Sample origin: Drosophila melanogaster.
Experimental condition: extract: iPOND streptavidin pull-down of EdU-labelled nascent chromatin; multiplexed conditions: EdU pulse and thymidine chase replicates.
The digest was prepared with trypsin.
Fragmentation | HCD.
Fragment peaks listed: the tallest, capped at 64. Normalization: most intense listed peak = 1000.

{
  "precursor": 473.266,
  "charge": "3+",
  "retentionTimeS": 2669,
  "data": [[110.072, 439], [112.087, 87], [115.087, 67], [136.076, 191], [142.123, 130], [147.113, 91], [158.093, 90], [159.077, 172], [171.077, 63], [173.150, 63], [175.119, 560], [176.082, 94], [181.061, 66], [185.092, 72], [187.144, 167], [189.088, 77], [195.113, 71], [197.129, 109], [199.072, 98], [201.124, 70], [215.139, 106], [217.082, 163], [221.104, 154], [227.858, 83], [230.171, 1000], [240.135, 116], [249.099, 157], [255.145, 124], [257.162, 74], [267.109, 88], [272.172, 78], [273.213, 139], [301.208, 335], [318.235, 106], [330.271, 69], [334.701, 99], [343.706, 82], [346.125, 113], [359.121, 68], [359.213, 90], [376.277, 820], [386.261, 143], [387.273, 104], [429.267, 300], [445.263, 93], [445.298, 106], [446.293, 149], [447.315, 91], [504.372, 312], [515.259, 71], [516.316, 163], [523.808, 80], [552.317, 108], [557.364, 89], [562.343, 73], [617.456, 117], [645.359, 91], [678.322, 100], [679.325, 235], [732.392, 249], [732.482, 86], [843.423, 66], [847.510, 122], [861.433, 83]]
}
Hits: {"AQK(+229.16)ESEELVR": "99%"}
Mods: a TMT 6/10/11-plex tag on K3 | Chemical formula: C57[13C]4H105N16[15N]O21 | Calculated mass: 1416.7775 Da | Explained intensity: 29% | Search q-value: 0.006 | Order not fixed by the main ion series: A1-K3, L8-V9
What each peak is: R-NH3 immonium (112.087); y(1)-NH3 (158.093); y(1) (175.119); tag ion (230.171); y(2)-NH3 (257.162); b(4)-H2O 2+ (334.701); b(4) 2+ (343.706); y(3) (387.273); y(4) (516.316); b(3) (557.364); y(5) (645.359); y(6) (732.392); y(7)-H2O (843.423); y(7) (861.433)